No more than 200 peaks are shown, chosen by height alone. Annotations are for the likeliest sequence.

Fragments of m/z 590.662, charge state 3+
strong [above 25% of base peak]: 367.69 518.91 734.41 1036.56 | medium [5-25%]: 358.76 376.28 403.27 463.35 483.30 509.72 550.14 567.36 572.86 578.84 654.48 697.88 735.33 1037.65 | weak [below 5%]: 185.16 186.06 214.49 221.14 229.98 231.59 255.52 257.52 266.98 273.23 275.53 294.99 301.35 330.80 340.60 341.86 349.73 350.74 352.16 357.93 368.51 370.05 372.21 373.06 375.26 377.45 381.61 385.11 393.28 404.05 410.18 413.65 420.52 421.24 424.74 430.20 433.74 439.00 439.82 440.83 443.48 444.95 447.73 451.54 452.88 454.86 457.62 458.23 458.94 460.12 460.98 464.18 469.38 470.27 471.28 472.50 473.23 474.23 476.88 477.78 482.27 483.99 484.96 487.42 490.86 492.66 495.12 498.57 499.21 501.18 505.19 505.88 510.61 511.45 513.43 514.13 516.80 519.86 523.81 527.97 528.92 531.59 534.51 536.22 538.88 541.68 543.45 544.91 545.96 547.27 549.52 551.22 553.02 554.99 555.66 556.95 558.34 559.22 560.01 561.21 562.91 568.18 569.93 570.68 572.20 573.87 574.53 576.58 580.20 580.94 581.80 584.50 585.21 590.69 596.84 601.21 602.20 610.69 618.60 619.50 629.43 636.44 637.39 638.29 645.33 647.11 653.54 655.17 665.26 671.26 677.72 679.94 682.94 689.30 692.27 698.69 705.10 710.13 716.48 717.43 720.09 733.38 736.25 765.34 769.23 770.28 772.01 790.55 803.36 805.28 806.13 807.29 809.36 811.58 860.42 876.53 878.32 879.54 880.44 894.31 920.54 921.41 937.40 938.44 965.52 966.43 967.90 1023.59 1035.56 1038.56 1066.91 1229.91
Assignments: y1 +K[TMT6plex] (376.28); y2 +S (463.35); y4 +SS (637.39); y5 +P (734.41); y5^2+ (367.69); y6^2+ +A (403.27); b10 (965.52); b10^2+ (483.30); b11 +A (1036.56); b11^2+ (518.91); b12^2+ +P (567.36); b14^2+ +SS (654.48); b15^2+ +S (697.88); y5-H2O (716.48); y5-H2O^2+ (358.76); y1 13C (377.45); y2 13C (464.18); y4 13C (638.29); y5-H2O 13C (717.43); y5 13C (735.33); b10 13C (966.43); b11 13C (1037.65)
Best hit: VQRPPSAASAAPSSSK[TMT6plex]
Match confidence: 99%
Bonds covered: 5 of 15; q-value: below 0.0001; Protein: Nucleoporin NUP188 (NUP188, Q5SRE5); Protein's organism: Homo sapiens; Precursor neutral mass: 1768.964 Da; Order taken from the database: V1-A10

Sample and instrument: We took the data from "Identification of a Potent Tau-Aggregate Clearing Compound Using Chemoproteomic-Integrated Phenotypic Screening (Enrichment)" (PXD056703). The origin of the sample is Homo sapiens. Chemoproteomic target identification for a tau-aggregate clearing compound: SH-SY5Y cells were treated with photoaffinity/alkyne probe compounds with or without excess competitor compound, and probe-labelled proteins were enriched and quantified by TMT multiplexing. The study aims to find the protein targets (e.g. ER thioredoxin-domain proteins) that mediate tau aggregate clearance. Live SH-SY5Y cells treated with probe (5 µM) ± competitor (25 µM) 30 min; lysis, CuAAC click to biotin-azide, MeOH/CHCl3 precipitation, reduction/alkylation, streptavidin enrichment, on-bead trypsin digestion, TMT labelling, fractionation; Orbitrap Fusion Lumos. Sample conditions: strain: SH-SY5Y; material: cell lysate; extract: streptavidin enrichment of probe-labelled proteins. The enzyme used for digestion was trypsin. Recorded with CID fragmentation (instrument: Orbitrap Fusion Lumos). Low-resolution MS/MS; allow 0.5 m/z on fragment masses.